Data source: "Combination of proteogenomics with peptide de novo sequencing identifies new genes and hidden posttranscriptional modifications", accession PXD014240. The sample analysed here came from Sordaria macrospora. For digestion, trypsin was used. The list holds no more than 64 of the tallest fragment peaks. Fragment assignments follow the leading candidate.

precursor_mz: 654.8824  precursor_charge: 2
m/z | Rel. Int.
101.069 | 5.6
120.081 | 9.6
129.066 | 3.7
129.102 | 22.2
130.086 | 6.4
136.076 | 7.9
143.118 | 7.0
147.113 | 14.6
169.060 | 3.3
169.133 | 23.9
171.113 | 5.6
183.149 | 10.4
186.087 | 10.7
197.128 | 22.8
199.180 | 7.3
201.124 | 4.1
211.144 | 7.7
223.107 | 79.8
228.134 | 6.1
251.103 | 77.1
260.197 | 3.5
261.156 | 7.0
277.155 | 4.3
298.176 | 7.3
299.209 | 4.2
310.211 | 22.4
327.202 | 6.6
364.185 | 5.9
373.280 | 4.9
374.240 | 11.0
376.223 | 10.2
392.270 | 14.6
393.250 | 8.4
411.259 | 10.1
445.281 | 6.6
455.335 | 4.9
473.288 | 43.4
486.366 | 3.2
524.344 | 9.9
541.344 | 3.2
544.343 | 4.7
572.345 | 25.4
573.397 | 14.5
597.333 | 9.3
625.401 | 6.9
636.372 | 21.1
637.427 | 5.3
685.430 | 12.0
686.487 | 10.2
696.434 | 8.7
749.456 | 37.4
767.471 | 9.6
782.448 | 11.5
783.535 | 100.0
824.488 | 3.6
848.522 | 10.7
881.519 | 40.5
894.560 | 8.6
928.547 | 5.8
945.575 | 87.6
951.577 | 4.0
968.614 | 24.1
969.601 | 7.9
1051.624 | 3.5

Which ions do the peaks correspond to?
147.113 y1, 261.156 y2, 374.240 y3, 636.372 y5, 749.456 y6, 848.522 y7, 945.575 y8, 473.288 y8^2+, 251.103 b2, 364.185 b3, 129.102 y1-H2O, 130.086 y1-NH3, 928.547 y8-NH3, 223.107 a2, 169.133 int. PV-CO, 183.149 int. IP-CO, 197.128 int. PV, 211.144 int. IP, 228.134 int. LN, 277.155 int. YI, 310.211 int. IPV, 327.202 int. VLN, 376.223 int. VIY, 572.345 int. PVIYV, 685.430 int. PVIYVL, 136.076 Imm-Y

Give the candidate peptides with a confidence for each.
SYIPVIYVLNK 99%
Probably co-isolated: VKAVVAGAAGGIGQPLSLLLK (3+), giving 260.197 y2, 299.209 b3, 373.280 y3, 486.366 y4, 573.397 y5, 625.401 b7, 767.471 b9, 783.535 y7, 881.519 b11, 968.614 y9, 1051.624 b13